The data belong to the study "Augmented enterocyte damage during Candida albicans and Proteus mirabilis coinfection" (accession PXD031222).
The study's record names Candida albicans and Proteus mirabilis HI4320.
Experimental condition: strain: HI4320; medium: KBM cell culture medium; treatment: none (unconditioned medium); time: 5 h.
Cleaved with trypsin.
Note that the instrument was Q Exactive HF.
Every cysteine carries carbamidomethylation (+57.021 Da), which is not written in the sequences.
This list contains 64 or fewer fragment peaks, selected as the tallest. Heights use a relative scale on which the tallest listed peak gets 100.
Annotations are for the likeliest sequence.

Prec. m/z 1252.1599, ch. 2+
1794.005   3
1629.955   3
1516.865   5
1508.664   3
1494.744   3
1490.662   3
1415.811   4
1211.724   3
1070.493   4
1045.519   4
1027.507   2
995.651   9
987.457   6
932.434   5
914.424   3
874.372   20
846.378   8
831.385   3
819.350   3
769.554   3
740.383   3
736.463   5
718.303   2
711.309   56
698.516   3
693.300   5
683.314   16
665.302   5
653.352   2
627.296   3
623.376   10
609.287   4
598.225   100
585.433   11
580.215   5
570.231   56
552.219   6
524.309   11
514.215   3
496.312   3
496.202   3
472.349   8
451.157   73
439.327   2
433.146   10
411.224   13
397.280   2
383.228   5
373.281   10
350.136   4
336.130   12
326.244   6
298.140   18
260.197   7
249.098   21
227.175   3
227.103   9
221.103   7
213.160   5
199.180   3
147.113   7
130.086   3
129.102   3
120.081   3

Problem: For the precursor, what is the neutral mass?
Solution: Taking the proton mass 1.00728 off the m/z and then multiplying by 2 gives 2502.305 Da.

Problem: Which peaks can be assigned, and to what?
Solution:
147.11,y1
260.20,y2
373.28,y3
472.35,y4
585.43,y5
698.52,y6
769.55,y7
995.65,y9
1211.72,y11
1415.81,y13
1516.87,y14
1629.96,y15
249.10,b2
336.13,b3
451.16,b4
598.23,b5
711.31,b6
874.37,b7
987.46,b8
1508.66,b13
129.10,y1-H2O
130.09,y1-NH3
433.15,b4-H2O
580.22,b5-H2O
693.30,b6-H2O
1070.49,b9-H2O
1490.66,b13-H2O
221.10,a2
570.23,a5
683.31,a6
846.38,a7
199.18,internal IL-CO
213.16,internal LV
227.10,internal EP
227.18,internal IL
298.14,internal PEA
326.24,internal ILV
350.14,internal SDF
397.28,internal AILV
411.22,internal PEAI
439.33,internal ILVL
524.31,internal PEAIL
623.38,internal PEAILV
120.08,imm(F)

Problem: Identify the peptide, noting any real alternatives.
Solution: [Gln->pyro-Glu]-QHSDFLYLTGFSEPEAILVLIK [0.99]

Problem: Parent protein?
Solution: Xaa-Pro aminopeptidase (pepP, B4F0P2, Proteus mirabilis), residues 43 to 64.

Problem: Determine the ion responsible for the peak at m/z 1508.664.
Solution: That peak, m/z 1508.664, is b13: the first 13 residues (QHSDFLYLTGFSE), charge 1+.

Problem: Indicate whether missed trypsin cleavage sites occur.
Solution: Missed cleavages: none.